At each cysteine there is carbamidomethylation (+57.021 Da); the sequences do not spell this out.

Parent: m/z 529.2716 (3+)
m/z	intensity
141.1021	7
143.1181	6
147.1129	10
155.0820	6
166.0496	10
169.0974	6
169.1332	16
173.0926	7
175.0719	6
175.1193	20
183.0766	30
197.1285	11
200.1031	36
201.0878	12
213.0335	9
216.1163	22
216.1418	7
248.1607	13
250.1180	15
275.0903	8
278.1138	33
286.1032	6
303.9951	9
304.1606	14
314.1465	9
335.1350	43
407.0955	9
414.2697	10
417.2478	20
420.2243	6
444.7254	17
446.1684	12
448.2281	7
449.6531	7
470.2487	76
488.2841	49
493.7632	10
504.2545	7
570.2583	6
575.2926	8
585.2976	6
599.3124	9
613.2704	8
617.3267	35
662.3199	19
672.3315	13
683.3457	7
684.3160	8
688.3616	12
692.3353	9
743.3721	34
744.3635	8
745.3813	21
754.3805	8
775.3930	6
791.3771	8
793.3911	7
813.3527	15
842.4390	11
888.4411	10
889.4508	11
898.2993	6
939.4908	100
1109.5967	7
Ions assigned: 147.1129: y1; 183.0766: b2-NH3; 200.1031: b2; 248.1607: y2; 314.1465: b3; 335.1350: int. NYG; 470.2487: y9++; 585.2976: y5; 672.3315: y6; 743.3721: y7; 744.3635: b7; 842.4390: y8; 939.4908: y9; 1109.5967: y11
Top hit: AQNYGIPVASHAETK
Probability correct: 0.99
Other candidates: nothing close
Modified residues: none; Monoisotopic mass: 1584.7896 Da; Bond coverage: 10 of 14; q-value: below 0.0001; Source protein: Ubiquitin like modifier activating enzyme 7 (UBA7, F6Q4D3); Location: 824-838; Protein's organism: Bos taurus; Order not fixed by the main ion series: A1-Q2, G5-I6, H11-E13
Likely interfering peptide: HQAFEAELSANQSR, charge 3, m/z 529.92; its peaks: 175.1193: y1; 504.2545: y4; 575.2926: y5; 613.2704: b5; 662.3199: y6; 813.3527: b7

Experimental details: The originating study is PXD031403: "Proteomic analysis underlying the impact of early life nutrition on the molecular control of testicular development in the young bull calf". Sample organism: Bos taurus. Sample conditions: material: testes parenchyma. The proteins had been digested by trypsin. MS2 spectra: HCD, acquired on Q Exactive.